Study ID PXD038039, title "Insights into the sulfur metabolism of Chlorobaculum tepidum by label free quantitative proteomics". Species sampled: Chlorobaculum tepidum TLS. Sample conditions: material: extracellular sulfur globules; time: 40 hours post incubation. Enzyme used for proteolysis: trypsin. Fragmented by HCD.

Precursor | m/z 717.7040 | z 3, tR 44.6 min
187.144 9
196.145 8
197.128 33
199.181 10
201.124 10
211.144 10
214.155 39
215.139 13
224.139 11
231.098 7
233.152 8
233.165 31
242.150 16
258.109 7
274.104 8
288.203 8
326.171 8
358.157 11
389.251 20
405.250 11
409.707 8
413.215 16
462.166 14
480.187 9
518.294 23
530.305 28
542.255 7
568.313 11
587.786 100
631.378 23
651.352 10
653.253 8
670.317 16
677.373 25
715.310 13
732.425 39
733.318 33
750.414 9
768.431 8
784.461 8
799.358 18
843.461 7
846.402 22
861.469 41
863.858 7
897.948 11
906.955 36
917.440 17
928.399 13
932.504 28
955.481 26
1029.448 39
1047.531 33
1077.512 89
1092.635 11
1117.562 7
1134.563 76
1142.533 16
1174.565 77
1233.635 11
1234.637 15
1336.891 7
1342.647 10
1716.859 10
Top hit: QLPPPLYTVITEEGAEHEK - confident, 99%
Chemical formula: C97H151N23O32 | Calculated mass: 2150.0895 Da | Precursor error: +0.3 ppm | Cleavages seen: 10 of 18 | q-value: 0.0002 | Protein: Ribonuclease 3 (rnc, Q8KAN7) | Location: 202-220 | Taxon: Chlorobaculum tepidum | Precursor neutral mass: 2150.090 Da
Peak identities:
187.144 9 ?
196.145 8 ?
197.128 33 ?
199.181 10 ?
201.124 10 ?
211.144 10 ?
214.155 39 a2
215.139 13 ?
224.139 11 b2-H2O
231.098 7 ?
233.152 8 ?
233.165 31 ?
242.150 16 b2
258.109 7 EGA internal
274.104 8 ?
288.203 8 ?
326.171 8 ?
358.157 11 ?
389.251 20 ?
405.250 11 LPPP internal
409.707 8 ?
413.215 16 y3
462.166 14 ?
480.187 9 ?
518.294 23 ?
530.305 28 ?
542.255 7 y4
568.313 11 PPPLY internal
587.786 100 ?
631.378 23 ?
651.352 10 ?
653.253 8 ?
670.317 16 y6
677.373 25 ?
715.310 13 ?
732.425 39 ?
733.318 33 ?
750.414 9 ?
768.431 8 ?
784.461 8 ?
799.358 18 y7
843.461 7 ?
846.402 22 ?
861.469 41 ?
863.858 7 ?
897.948 11 y16-H2O++
906.955 36 y16++
917.440 17 ?
928.399 13 y8
932.504 28 ?
955.481 26 y17++
1029.448 39 y9
1047.531 33 ?
1077.512 89 ?
1092.635 11 ?
1117.562 7 ?
1134.563 76 ?
1142.533 16 y10
1174.565 77 ?
1233.635 11 ?
1234.637 15 ?
1336.891 7 ?
1342.647 10 y12
1716.859 10 ?
Apparently also in the isolation window: M(ox)GQEITGIAVSDAETLETIR [z=3] - y2 288.203, y3 389.251, b4 462.166, y4 518.294, y5 631.378, y6 732.425, b7 733.318, b8 846.402, y7 861.469, b9 917.440, y8 932.504, y9 1047.531, y10 1134.563, y11 1233.635